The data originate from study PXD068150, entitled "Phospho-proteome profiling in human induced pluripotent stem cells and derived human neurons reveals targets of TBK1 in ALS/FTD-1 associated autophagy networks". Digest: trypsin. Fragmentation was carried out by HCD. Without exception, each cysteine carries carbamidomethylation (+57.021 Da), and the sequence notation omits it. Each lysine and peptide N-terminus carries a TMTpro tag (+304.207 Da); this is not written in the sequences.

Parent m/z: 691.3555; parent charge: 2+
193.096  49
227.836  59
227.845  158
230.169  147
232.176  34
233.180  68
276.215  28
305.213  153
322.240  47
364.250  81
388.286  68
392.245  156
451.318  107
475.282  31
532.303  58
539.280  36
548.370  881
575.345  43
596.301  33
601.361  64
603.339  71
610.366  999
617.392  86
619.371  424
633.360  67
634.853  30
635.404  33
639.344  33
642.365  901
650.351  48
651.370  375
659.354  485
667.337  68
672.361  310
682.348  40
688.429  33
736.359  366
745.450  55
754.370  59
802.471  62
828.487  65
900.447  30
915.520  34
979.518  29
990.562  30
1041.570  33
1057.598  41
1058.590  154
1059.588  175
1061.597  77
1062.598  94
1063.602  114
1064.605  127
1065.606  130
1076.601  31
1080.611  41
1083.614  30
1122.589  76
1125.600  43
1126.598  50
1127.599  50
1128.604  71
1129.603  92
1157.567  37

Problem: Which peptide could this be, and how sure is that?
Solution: SM(+15.99)GAS(+79.97)PK, probability 99%

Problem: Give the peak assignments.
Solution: y1 (451.32); y2 (548.37); b1 (392.25); b2 (539.28); b3 (596.30); b4 (667.34); y3-H3PO4 (617.39); y4-H3PO4 (688.43); y5-H3PO4 (745.45); b2-CH4SO (475.28); b3-CH4SO (532.30); b4-CH4SO (603.34); b5-H3PO4 (736.36); a1 (364.25); a4 (639.34); parent-H3PO4 2+ (642.37); parent-CH4SO 2+ (659.35); parent-H2O 2+ (682.35); whole tag (305.21)

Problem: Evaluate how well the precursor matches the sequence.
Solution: theoretical_mz=691.3558; error=-0.4 ppm.

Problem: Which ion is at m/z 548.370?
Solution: m/z 548.370 is y2: the last 2 residues (PK), charge 1+.